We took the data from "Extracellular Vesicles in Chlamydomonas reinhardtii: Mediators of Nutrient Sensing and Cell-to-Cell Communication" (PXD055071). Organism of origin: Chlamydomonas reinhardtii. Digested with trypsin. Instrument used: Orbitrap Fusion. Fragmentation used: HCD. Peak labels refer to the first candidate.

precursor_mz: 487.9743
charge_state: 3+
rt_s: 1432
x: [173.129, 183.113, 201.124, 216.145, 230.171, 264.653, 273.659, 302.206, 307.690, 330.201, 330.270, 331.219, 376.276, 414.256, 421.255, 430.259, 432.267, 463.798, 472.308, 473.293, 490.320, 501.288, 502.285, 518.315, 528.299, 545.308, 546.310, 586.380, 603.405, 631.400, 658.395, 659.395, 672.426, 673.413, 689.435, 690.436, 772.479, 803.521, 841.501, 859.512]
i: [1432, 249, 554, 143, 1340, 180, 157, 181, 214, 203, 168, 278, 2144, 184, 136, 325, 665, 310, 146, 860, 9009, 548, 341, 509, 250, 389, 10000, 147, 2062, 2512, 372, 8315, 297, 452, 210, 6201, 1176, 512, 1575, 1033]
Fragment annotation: 173.129 LS-CO internal; 183.113 LS-H2O internal; 201.124 LS internal; 230.171 intact tag; 302.206 y3 2+; 331.219 b1; 376.276 y1; 414.256 b2-H2O; 432.267 b2; 472.308 y2-H2O; 473.293 y2-NH3; 490.320 y2; 518.315 a3; 528.299 b3-H2O; 546.310 b3; 586.380 y3-NH3; 603.405 y3; 631.400 a4; 659.395 b4; 672.426 y4-H2O; 673.413 y4-NH3; 690.436 y4; 772.479 b5; 803.521 y5; 841.501 b6-H2O; 859.512 b6
Leading candidate: [TMT6plex]-TTNILSINK[TMT6plex] [very high]
Modifications: a TMT 6/10/11-plex tag on the N-terminus and a TMT 6/10/11-plex tag on K9 | Elemental formula: C59[13C]8H118N14[15N]2O19 | Calculated mass: 1460.8968 Da | Mass error: +2.9 ppm | Backbone bonds with an ion: 8 of 8 | From protein: Pherophorin domain-containing protein (CHLRE_11g468800v5, A0A2K3D874) | Location: 132-140 | Organism: Chlamydomonas reinhardtii | Order not fixed by the main ion series: none